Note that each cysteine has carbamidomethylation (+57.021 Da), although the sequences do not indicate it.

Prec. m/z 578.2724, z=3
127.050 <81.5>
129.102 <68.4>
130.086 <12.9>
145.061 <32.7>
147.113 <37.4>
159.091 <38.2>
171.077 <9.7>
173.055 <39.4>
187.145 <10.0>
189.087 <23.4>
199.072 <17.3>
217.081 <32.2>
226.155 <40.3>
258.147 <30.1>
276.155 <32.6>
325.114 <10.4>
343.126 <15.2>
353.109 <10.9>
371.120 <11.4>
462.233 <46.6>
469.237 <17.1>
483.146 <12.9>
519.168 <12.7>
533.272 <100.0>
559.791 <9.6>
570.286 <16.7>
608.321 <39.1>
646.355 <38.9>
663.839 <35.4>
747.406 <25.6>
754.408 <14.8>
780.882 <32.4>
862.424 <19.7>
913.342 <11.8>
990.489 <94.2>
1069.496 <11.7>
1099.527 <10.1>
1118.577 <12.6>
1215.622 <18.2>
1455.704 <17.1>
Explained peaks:
ion	m/z
y1+ +K	147.113
y2+ +E	276.155
y3+ +W	462.233
y4+ +A	533.272
y5+ +L	646.355
y6+ +T	747.406
y7+ +D	862.424
y9+ +GA	990.489
y10+ +K	1118.577
y10++	559.791
y11++ +P	608.321
y14++ +SEE	780.882
b2+ +GD	173.055
y1-H2O+	129.102
y1-NH3+	130.086
y2-H2O+	258.147
y12-H2O++	663.839
y13-H2O+	1455.704
b4-H2O+	371.120
a2+	145.061
SE-CO internal	189.087
SE-H2O internal	199.072
SE internal	217.081
PK internal	226.155
PKGAD internal	469.237
PKGADT internal	570.286
Imm-W	159.091
Candidates:
1. GDSEEPKGADTLAWEK (99%)
Molecular formula: C74H113N19O29 | Theoretical neutral mass: 1731.7952 Da | Backbone bonds with an ion: 11 of 15 | Taxon: Sordaria macrospora | Neutral mass: 1731.795 Da | Order not fixed by the main ion series: G1-D2, S3-E5, G8-A9

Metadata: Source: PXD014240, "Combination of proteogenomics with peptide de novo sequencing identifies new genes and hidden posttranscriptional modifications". The biological source of the sample is Sordaria macrospora. Recorded for this sample: strain: R19027 (wild type); genotype: wild type; genome: PRJNA391581; material: mycelium; time: 7 days; medium: BMM liquid medium; method: trypsin digestion, pH 8. The digesting enzyme was trypsin.